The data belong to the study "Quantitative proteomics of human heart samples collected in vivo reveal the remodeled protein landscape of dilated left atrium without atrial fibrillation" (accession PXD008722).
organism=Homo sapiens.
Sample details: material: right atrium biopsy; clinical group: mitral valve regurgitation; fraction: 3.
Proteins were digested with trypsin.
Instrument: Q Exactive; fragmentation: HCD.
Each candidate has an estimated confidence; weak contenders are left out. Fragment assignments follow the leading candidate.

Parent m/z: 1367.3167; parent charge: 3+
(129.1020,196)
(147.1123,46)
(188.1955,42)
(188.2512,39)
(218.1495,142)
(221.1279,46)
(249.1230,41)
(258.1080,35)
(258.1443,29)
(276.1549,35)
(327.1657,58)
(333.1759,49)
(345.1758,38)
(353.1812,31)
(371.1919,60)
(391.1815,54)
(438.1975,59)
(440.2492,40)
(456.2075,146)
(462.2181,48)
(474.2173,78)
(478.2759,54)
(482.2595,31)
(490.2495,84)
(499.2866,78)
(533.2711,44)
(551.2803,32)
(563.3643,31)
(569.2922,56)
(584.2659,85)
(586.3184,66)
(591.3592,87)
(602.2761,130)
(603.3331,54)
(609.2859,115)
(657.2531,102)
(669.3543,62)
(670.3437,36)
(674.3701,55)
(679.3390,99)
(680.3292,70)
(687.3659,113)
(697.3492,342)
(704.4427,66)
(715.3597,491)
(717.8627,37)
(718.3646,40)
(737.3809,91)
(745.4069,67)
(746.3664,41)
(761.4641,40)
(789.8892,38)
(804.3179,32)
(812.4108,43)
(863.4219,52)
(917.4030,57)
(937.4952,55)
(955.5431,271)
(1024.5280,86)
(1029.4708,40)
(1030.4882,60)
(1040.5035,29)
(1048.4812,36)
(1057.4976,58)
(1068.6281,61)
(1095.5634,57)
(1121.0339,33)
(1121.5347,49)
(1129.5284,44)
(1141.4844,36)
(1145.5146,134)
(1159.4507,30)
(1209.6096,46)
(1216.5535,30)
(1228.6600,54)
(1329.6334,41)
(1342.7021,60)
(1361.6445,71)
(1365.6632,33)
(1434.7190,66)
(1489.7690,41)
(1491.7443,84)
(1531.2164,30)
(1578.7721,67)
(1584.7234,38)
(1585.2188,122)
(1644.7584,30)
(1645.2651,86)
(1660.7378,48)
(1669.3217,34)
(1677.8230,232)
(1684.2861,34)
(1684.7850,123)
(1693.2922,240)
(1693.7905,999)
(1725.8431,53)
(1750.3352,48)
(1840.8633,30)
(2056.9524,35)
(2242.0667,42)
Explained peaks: y1 +K 147.1123, y2 +A 218.1495, y3 +D 333.1759, y4 +E 462.2181, y5 +F 609.2859, y6 +K 737.3809, y8 +SL 937.4952, y9 +S 1024.5280, y10 +A 1095.5634, y11 +N 1209.6096, y13 +PQ 1434.7190, y13^2 717.8627, y14 +G 1491.7443, y14^2 746.3664, y15 +S 1578.7721, y15^2 789.8892, y16 +F 1725.8431, y16^2 863.4219, y17 +D 1840.8633, y19 +SE 2056.9524, y21^2 +AL 1121.0339, y30^2 1644.7584, y31^2 +P 1693.2922, b3 +ESK 345.1758, b4 +E 474.2173, b5 +Q 602.2761, b6 +L 715.3597, b7 +P 812.4108, b9 +PM 1040.5035, y1-H2O 129.1020, y31-H2O^2 1684.2861, y31-NH3^2 1684.7850, b3-H2O 327.1657, b4-H2O 456.2075, b5-H2O 584.2659, b6-H2O 697.3492, b19-NH3^2 1057.4976, b20-H2O 2242.0667, b20-H2O^2 1121.5347, a6 687.3659, prec-NH3^3 1361.6445, internal EQ 258.1080, internal KE 258.1443, internal EQL-H2O 353.1812, internal EQL 371.1919, internal KEQL 499.2866, internal PPMSED 657.2531, y13^2 iso1 718.3646, y30^2 iso1 1645.2651
Putative peptide: ESKEQLPPMSEDFLLDALSEDFSGPQNASSLKFEDAK (high)
Molecular formula: C179H275N43O65S
Theoretical neutral mass: 4098.9256 Da
Explained intensity: 51%
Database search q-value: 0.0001
Observed mass: 4098.928 Da